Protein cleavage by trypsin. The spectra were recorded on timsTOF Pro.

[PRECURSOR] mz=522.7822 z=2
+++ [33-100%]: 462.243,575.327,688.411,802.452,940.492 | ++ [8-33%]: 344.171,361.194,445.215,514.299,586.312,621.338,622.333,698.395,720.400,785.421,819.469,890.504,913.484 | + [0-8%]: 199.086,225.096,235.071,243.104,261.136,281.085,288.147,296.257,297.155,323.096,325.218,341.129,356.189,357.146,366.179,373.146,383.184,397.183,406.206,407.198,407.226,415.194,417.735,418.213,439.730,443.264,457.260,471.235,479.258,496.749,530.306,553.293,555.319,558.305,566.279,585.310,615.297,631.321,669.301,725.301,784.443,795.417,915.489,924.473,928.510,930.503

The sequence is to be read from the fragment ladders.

Precursor: m/z 522.7822; charge: 2+; neutral mass: 1043.550 Da.

y ladder as read from the C-terminus, with water plus a proton (19.018) as the base:
y2 361.194: +342.176 = tentatively R + W, order unknown
y3 462.243: +101.049 = T
y4 575.327: +113.084 = L/I
y5 688.411: +113.084 = L/I
y6 802.452: +114.041 = N
y7 930.503: +128.051 = Q
MH+ exceeds the last y ion by 114.05, corresponding to N

Series: b; read from: N-terminus; start: a proton (1.007):
b2 243.104: +242.097 = tentatively N + Q, order unknown
b3 357.146: +114.042 = N

Together the steps give NQNLLT[342.176], with each open stretch written as its mass. Read L as L or I.

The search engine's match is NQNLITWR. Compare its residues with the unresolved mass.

WR weighs 342.180, for the gap of 342.176.
Its calculated mass is 1043.551 Da, and the precursor gives 1043.550.

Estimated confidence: secure
Matched peaks: 225.096 is b2-H2O, 243.104 is b2, 344.171 is y2-NH3, 356.189 is internal QNL, 357.146 is b3, 361.194 is y2, 445.215 is y3-NH3, 462.243 is y3, 514.299 is internal LITW, 558.305 is y4-NH3, 575.327 is y4, 688.411 is y5, 784.443 is y6-H2O, 785.421 is y6-NH3, 802.452 is y6, 913.484 is y7-NH3, 930.503 is y7